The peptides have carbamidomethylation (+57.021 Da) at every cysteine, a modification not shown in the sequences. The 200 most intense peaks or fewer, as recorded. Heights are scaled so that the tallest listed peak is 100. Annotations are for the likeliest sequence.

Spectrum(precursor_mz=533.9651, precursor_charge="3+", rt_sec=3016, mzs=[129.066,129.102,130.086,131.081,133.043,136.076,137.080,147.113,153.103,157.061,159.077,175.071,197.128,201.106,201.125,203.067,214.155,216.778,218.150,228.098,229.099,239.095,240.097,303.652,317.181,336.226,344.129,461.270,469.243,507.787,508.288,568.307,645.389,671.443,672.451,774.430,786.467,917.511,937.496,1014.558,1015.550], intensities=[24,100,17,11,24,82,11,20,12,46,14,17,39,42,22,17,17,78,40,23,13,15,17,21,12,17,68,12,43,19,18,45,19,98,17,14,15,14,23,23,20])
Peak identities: y1 = 147.113, y6 = 671.443, y6²⁺ = 336.226, y7 = 786.467, y8 = 917.511, y9 = 1014.558, y9²⁺ = 507.787, y1-H2O = 129.102, y1-NH3 = 130.086, b5-H2O = 469.243, b6-H2O = 568.307, a2 = 214.155, int. PMD = 344.129, y9²⁺+i = 508.288, y6+i = 672.451
Proposed sequence: QISTGVPMDPSVKIK (good)
Elemental formula: C70H122N18O22S | Calculated monoisotopic mass: 1598.8702 Da | Precursor error: +2.1 ppm | Matched intensity: 44% | Backbone bonds with an ion: 5 of 14 | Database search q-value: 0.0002 | Measured neutral mass: 1598.873 Da | Order not shown by the fragments: Q1-V6, P10-I14

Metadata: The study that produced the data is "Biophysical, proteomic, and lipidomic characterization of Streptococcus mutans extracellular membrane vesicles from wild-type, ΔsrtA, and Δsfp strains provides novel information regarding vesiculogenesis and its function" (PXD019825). Sample from Streptococcus mutans serotype C. Conditions of this sample: material: cytoplasmic membrane; medium: Terleckyj defined medium; genotype: sfp deletion. Proteolysis was carried out with trypsin. Which instrument? Q Exactive HF.